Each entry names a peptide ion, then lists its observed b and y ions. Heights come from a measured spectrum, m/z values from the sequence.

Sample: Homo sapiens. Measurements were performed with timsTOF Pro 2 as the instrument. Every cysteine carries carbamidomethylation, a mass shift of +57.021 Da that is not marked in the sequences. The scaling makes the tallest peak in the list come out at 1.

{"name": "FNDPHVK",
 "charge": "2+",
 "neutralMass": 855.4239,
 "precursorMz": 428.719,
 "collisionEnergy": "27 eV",
 "data": [[246.181,0.109,"y2"],[262.119,0.136,"b2"],[377.146,0.217,"b3"],[383.240,0.136,"y3"],[480.293,0.905,"y4"],[595.320,0.353,"y5"],[611.257,0.250,"b5"],[709.363,1.000,"y6"],[710.326,0.103,"b6"]]}

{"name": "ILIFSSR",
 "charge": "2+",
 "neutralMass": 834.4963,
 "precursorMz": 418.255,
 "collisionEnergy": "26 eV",
 "data": [[227.175,0.124,"b2"],[349.183,0.118,"y3"],[496.251,0.479,"y4"],[609.336,1.000,"y5"],[722.420,0.430,"y6"]]}

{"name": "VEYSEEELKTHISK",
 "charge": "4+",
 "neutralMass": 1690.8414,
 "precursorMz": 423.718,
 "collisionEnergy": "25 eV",
 "data": [[234.145,0.373,"y2"],[484.288,0.343,"y4"],[542.803,1.000,"y9^2"],[554.264,0.492,"b9^2"],[585.336,0.455,"y5"],[604.788,0.396,"b10^2"],[607.325,0.649,"y10^2"],[650.841,0.769,"y11^2"],[713.430,0.343,"y6"],[826.515,0.612,"y7"],[955.557,0.239,"y8"],[1084.600,0.269,"y9"]]}

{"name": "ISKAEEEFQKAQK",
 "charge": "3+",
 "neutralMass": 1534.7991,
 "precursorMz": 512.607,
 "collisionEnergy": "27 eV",
 "data": [[346.208,0.335,"y3"],[474.303,0.239,"y4"],[531.759,0.400,"b9^2"],[602.362,0.800,"y5"],[604.301,1.000,"y10^2"],[658.341,0.297,"b6"],[668.349,0.735,"y11^2"],[711.865,0.652,"y12^2"],[749.430,0.187,"y6"],[787.383,0.264,"b7"],[878.473,0.071,"y7"],[1007.516,0.155,"y8"],[1136.558,0.232,"y9"],[1207.595,0.348,"y10"]]}

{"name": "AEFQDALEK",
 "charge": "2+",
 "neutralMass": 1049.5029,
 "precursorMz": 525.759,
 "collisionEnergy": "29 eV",
 "data": [[201.087,0.097,"b2"],[276.155,0.114,"y2"],[348.155,0.100,"b3"],[389.239,0.078,"y3"],[460.277,0.123,"y4"],[476.214,0.044,"b4"],[575.304,0.517,"y5"],[591.241,0.135,"b5"],[662.278,0.059,"b6"],[703.362,0.789,"y6"],[775.362,0.032,"b7"],[850.430,1.000,"y7"],[904.405,0.087,"b8"],[979.473,0.067,"y8"]]}

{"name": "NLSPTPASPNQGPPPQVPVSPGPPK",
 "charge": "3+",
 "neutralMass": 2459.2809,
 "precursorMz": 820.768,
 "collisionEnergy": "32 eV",
 "data": [[315.166,0.382,"b3"],[389.727,0.544,"y8^2"],[439.261,0.456,"y9^2"],[495.293,0.427,"y5"],[513.267,0.706,"b5"],[582.325,0.382,"y6"],[600.343,0.368,"y12^2"],[648.869,0.618,"y13^2"],[677.380,0.699,"y14^2"],[681.357,0.449,"b7"],[681.393,0.397,"y7"],[741.409,0.566,"y15^2"],[768.389,0.802,"b8"],[778.446,0.684,"y8"],[846.957,0.522,"y17^2"],[877.514,0.397,"y9"],[890.473,0.956,"y18^2"],[974.518,1.000,"y20^2"],[979.484,0.331,"b10"],[1005.573,0.353,"y10"],[1073.568,0.529,"y22^2"],[1102.625,0.397,"y11"],[1107.543,0.346,"b11"],[1117.084,0.302,"y23^2"],[1164.564,0.287,"b12"],[1199.678,0.309,"y12"],[1296.731,0.228,"y13"],[1353.753,0.390,"y14"]]}

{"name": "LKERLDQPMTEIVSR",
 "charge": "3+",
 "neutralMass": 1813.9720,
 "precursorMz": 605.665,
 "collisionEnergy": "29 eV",
 "data": [[262.151,0.071,"y2"],[320.711,0.247,"b5^2"],[361.219,0.222,"y3"],[371.229,0.131,"b3"],[378.224,0.247,"b6^2"],[442.253,0.270,"b7^2"],[466.747,0.418,"y8^2"],[474.303,0.232,"y4"],[490.780,0.136,"b8^2"],[530.776,0.199,"y9^2"],[556.300,0.154,"b9^2"],[603.346,0.186,"y5"],[606.824,0.156,"b10^2"],[640.414,0.189,"b5"],[671.345,0.315,"b11^2"],[704.394,1.000,"y6"],[722.882,0.247,"y12^2"],[727.887,0.149,"b12^2"],[755.441,0.161,"b6"],[777.421,0.186,"b13^2"],[787.404,0.237,"y13^2"],[835.434,0.161,"y7"],[851.451,0.126,"y14^2"],[883.500,0.436,"b7"],[932.487,0.280,"y8"],[1060.546,0.134,"y9"],[1111.593,0.169,"b9"],[1212.641,0.055,"b10"]]}

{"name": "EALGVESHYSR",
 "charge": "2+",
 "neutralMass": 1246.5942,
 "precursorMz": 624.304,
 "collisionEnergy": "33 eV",
 "data": [[425.214,0.622,"y3"],[562.273,0.197,"y4"],[649.305,0.527,"y5"],[778.348,0.472,"y6"],[934.438,1.000,"y8"],[986.458,0.480,"b9"],[1047.522,0.480,"y9"]]}

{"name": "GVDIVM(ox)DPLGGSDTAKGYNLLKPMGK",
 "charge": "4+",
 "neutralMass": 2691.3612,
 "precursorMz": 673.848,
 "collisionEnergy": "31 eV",
 "data": [[272.124,1.000,"b3"],[335.175,0.341,"y3"],[385.208,0.452,"b4"],[432.228,0.714,"y4"],[484.277,0.571,"b5"],[560.323,0.214,"y5"],[631.312,0.373,"b6"],[660.379,0.707,"y12^2"],[673.407,0.413,"y6"],[710.903,0.349,"y13^2"],[746.339,0.087,"b7"],[786.491,0.310,"y7"],[811.932,0.238,"y15^2"],[840.443,0.540,"y16^2"],[843.392,0.278,"b8"],[868.954,0.778,"y17^2"],[900.534,0.357,"y8"],[925.496,0.627,"y18^2"],[956.476,0.389,"b9"],[974.022,0.897,"y19^2"],[1010.488,0.222,"b20^2"],[1031.536,0.516,"y20^2"],[1063.597,0.087,"y9"],[1105.053,0.373,"y21^2"],[1120.618,0.079,"y10"],[1154.587,0.325,"y22^2"]]}

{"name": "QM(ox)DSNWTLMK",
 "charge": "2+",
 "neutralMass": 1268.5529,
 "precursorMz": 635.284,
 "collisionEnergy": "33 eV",
 "data": [[276.101,1.000,"b2"],[278.153,0.286,"y2"],[391.237,0.662,"y3"],[492.285,0.805,"y4"],[592.203,0.364,"b5"],[678.364,0.493,"y5"],[778.282,0.532,"b6"],[792.407,0.753,"y6"],[879.330,0.143,"b7"],[879.439,0.675,"y7"],[992.414,0.143,"b8"],[994.466,0.896,"y8"],[1141.502,0.559,"y9"]]}

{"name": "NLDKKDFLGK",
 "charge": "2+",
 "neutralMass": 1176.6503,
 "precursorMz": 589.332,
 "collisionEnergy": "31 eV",
 "data": [[317.218,0.663,"y3"],[343.161,0.779,"b3"],[464.287,0.716,"y4"],[579.314,0.653,"y5"],[599.351,0.463,"b5"],[707.409,0.274,"y6"],[714.378,0.453,"b6"],[835.504,1.000,"y7"],[861.446,0.105,"b7"],[950.531,0.916,"y8"],[974.531,0.284,"b8"],[1031.552,0.463,"b9"],[1063.615,0.105,"y9"]]}

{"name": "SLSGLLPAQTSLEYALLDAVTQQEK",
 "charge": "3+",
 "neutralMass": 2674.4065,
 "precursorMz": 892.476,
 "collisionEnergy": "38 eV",
 "data": [[345.177,0.569,"b4"],[404.214,0.422,"y3"],[458.261,0.651,"b5"],[516.272,0.725,"y9^2"],[532.273,0.477,"y4"],[571.345,0.358,"b6"],[572.814,0.688,"y10^2"],[633.320,0.532,"y5"],[732.389,0.257,"y6"],[803.426,0.560,"y7"],[854.444,0.679,"y15^2"],[918.453,0.725,"y8"],[968.541,0.229,"b10"],[1004.515,0.092,"y18^2"],[1031.537,0.477,"y9"],[1053.042,0.569,"y19^2"],[1055.573,0.349,"b11"],[1109.584,0.395,"y20^2"],[1144.621,1.000,"y10"],[1215.658,0.220,"y11"],[1238.152,0.349,"y23^2"],[1297.700,0.248,"b13"],[1620.848,0.743,"y14"]]}

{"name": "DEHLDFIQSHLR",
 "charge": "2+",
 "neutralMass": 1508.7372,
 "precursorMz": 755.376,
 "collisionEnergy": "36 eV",
 "data": [[382.136,0.476,"b3"],[425.262,0.128,"y3"],[495.220,0.335,"b4"],[512.294,0.463,"y4"],[610.247,0.415,"b5"],[640.353,1.000,"y5"],[753.437,0.067,"y6"],[757.315,0.561,"b6"],[870.399,0.305,"b7"],[900.505,0.384,"y7"],[998.458,0.226,"b8"],[1015.532,0.634,"y8"],[1128.616,0.433,"y9"],[1222.549,0.311,"b10"],[1265.675,0.183,"y10"],[1335.633,0.061,"b11"]]}